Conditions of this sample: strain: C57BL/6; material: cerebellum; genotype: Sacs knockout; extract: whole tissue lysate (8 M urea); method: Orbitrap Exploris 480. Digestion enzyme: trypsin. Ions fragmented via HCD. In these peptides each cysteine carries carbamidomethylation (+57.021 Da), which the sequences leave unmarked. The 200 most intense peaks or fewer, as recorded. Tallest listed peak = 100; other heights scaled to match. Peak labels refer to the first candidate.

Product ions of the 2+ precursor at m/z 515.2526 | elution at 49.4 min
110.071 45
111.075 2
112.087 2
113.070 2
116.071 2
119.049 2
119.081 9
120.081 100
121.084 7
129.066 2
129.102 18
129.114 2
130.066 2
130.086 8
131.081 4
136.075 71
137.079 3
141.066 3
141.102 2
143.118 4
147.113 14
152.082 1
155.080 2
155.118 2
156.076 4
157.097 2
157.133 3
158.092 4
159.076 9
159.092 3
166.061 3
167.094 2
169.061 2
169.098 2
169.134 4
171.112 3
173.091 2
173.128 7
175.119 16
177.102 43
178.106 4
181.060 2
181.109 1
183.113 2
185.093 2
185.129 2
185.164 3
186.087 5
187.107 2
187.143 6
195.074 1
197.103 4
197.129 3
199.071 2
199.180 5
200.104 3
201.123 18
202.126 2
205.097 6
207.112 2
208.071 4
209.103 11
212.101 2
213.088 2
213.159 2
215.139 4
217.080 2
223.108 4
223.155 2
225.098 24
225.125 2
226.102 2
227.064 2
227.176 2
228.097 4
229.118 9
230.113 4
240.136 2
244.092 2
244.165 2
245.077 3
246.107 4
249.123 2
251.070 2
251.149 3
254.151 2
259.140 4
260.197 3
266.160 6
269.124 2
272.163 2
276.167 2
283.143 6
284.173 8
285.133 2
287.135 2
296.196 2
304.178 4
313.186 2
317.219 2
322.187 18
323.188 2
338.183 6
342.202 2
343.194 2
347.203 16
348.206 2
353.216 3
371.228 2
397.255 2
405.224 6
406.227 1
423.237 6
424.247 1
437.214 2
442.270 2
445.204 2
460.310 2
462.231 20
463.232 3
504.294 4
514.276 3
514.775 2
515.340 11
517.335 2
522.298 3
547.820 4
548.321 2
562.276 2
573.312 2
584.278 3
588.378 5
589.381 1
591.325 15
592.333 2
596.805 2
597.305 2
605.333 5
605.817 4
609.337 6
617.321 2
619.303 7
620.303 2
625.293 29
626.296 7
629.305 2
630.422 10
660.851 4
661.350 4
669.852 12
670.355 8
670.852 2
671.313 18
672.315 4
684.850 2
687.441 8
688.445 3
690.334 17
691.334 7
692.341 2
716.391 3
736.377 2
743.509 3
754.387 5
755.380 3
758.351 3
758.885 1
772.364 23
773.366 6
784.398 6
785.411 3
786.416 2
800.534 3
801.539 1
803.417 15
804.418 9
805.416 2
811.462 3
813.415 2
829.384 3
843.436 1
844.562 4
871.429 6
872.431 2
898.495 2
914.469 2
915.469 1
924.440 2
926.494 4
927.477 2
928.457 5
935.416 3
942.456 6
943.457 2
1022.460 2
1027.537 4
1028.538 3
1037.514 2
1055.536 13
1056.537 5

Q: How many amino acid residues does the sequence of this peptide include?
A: The peptide is 9 residues long.

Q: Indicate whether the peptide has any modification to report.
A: Nope.

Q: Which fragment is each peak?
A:
mz,ion
175.119,y1 +R
322.187,y2 +F
437.214,y3 +D
584.278,y4 +F
671.313,y5 +S
784.398,y6 +I
871.429,y7 +S
928.457,y8 +G
159.076,b2 +TG
246.107,b3 +S
158.092,y1-NH3
304.178,y2-H2O
141.066,b2-H2O
228.097,b3-H2O
131.081,a2
112.087,R-NH3 immonium
120.081,F immonium
129.114,R immonium
121.084,F immonium 13C
323.188,y2 13C
672.315,y5 13C
872.431,y7 13C

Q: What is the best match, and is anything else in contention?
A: TGSISFDFR
Assignment confidence: 0.99
Probably co-isolated: HALTVSYFYDATR/3 at m/z 515.26, with b2 209.103, y2 276.167, y3 347.203, b4 423.237, y4 462.231, b6 609.337, y5 625.293, y6 772.364, y8 1022.460